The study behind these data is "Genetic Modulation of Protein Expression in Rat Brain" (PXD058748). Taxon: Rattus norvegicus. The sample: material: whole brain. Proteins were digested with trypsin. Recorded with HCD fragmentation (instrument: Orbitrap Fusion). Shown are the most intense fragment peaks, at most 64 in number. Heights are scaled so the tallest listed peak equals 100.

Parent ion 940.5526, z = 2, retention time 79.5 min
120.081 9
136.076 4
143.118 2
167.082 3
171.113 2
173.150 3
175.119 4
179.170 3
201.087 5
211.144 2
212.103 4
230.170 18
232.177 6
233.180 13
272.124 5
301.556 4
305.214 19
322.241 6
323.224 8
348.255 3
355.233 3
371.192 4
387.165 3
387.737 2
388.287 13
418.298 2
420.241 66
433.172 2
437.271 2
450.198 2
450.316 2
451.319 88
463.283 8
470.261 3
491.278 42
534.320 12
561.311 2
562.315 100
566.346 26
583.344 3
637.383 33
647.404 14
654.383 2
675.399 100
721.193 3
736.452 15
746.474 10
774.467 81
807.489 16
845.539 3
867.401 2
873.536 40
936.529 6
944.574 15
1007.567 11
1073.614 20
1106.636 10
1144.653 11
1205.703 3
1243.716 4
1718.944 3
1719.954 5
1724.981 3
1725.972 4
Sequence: (+304.21)-DAALVVAEAVADK(+304.21) (confidence 99%)
Theoretical neutral mass: 1879.0912 Da; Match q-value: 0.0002; Organism: Rattus norvegicus
Fragment annotation: 143.118 [internal VA-CO], 171.113 [internal VA], 201.087 [internal AE], 272.124 [internal AEA], 305.214 [tag ion], 355.233 [internal AALV], 371.192 [internal VAEA], 420.241 [b1], 451.319 [y1], 463.283 [a2], 491.278 [b2], 534.320 [a3], 562.315 [b3], 566.346 [y2], 637.383 [y3], 647.404 [a4], 675.399 [b4], 736.452 [y4], 746.474 [a5], 774.467 [b5], 807.489 [y5], 845.539 [a6], 873.536 [b6], 936.529 [y6], 944.574 [b7], 1007.567 [y7], 1073.614 [b8], 1106.636 [y8], 1144.653 [b9], 1205.703 [y9], 1243.716 [b10]